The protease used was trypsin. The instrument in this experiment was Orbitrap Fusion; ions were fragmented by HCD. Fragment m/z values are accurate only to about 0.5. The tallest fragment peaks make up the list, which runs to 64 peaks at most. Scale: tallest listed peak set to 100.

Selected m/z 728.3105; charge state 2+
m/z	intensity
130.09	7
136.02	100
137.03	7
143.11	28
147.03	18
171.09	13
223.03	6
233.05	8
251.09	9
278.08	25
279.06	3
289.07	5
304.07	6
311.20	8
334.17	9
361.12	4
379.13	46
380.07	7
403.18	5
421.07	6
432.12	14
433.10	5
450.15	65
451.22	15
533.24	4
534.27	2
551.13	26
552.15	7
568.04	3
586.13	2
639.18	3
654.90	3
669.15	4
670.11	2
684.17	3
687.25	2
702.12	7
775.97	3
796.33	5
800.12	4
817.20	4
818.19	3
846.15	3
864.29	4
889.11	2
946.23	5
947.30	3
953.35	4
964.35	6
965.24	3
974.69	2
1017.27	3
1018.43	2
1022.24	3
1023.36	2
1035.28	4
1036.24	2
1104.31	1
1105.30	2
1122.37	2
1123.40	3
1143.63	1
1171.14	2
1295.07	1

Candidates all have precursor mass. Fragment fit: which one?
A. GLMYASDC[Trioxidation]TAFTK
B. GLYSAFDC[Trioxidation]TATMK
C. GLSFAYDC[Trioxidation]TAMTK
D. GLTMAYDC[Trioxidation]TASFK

The answer is B, GLYSAFDC[Trioxidation]TATMK. Tally of matched b and y ions: 3 for A, 14 for B, 8 for C and 3 for D.

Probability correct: 0.90
Assigned peaks: {"y1": 147.03, "y2": 278.08, "y3": 379.13, "y4": 450.15, "y5": 551.13, "y6": 702.12, "y7": 817.20, "y8": 964.35, "y9": 1035.28, "y10": 1122.37, "b2": 171.09, "b3": 334.17, "b4": 421.07, "b6": 639.18, "y1-NH3": 130.09, "y3-H2O": 361.12, "y4-H2O": 432.12, "y5-H2O": 533.24, "y6-H2O": 684.17, "y7-NH3": 800.12, "y8-H2O": 946.23, "y9-H2O": 1017.27, "y10-H2O": 1104.31, "y10-NH3": 1105.30, "b4-H2O": 403.18, "a2": 143.11, "Y immonium": 136.02, "y3 isotope": 380.07, "y4 isotope": 451.22, "y5 isotope": 552.15, "y8 isotope": 965.24, "y9-H2O isotope": 1018.43, "y9 isotope": 1036.24}